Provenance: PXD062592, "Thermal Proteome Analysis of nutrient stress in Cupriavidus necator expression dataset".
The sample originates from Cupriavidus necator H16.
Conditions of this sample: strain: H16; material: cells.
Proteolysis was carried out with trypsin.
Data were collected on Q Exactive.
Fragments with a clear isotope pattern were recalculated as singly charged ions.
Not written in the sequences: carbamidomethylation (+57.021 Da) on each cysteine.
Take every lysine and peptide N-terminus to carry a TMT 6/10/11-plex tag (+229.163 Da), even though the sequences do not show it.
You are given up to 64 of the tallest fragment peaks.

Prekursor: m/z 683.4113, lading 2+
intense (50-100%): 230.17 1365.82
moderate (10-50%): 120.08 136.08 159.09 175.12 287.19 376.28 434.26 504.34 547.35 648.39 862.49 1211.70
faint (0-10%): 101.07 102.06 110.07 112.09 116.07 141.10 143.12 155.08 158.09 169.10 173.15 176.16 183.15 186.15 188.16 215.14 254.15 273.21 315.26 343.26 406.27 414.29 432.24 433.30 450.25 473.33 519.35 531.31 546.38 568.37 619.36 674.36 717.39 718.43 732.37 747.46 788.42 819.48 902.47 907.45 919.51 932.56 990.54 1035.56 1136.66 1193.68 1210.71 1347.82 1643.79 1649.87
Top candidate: GFLTVDGAK
Chance of being right: 99%
Modifications: only the fixed ones; Molecular formula: C57[13C]8H106N12[15N]2O17; Theoretical neutral mass: 1364.8069 Da; Share of listed intensity explained: 57%; Backbone bonds with an ion: 8 of 8; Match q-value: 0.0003; Protein match: Methionine--tRNA ligase (metG, Q0K7K0); Residues: 327-335; Observed mass: 1364.808 Da
Ions assigned: 376.28: y1+, 504.34: y3+, 619.36: y4+, 718.43: y5+, 819.48: y6+, 932.56: y7+, 287.19: b1+, 434.26: b2+, 547.35: b3+, 648.39: b4+, 747.46: b5+, 862.49: b6+, 919.51: b7+, 990.54: b8+, 406.27: a2+, 519.35: a3+, 1365.82: p+, 120.08: immonium F, 230.17: whole tag